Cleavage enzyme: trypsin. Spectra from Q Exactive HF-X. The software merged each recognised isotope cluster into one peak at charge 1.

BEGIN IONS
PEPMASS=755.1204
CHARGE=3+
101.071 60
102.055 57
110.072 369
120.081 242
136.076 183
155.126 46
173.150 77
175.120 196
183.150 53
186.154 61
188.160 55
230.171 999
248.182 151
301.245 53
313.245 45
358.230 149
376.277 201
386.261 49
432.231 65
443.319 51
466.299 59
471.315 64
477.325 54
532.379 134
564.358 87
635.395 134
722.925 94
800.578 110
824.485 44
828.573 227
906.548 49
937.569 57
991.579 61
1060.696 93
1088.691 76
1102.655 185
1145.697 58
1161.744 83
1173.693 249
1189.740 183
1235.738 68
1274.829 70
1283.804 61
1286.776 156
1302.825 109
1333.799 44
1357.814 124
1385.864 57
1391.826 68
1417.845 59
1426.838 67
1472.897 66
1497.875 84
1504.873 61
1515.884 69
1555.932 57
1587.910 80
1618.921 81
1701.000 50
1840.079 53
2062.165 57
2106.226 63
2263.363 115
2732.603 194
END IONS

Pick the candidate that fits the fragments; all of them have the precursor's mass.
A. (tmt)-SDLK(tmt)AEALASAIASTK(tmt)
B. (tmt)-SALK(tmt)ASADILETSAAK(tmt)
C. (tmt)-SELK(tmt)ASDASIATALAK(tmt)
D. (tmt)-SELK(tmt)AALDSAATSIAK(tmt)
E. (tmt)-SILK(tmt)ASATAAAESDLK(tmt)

The answer is A.

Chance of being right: 0.99
Fragment matches: y1 +K(tmt) (376.277), y2 +T (477.325), y3 +S (564.358), y4 +A (635.395), y7 +SAI (906.548), b2 +(tmt)-SD (432.231), b6 (1102.655), b7 +A (1173.693), b8 +L (1286.776), b9 +A (1357.814), b10(2+) +S (722.925), b11 +A (1515.884), b10-18 (1426.838), b11-18 (1497.875), a7 (1145.697), precursor (2263.363), immonium E (102.055), whole tag (230.171)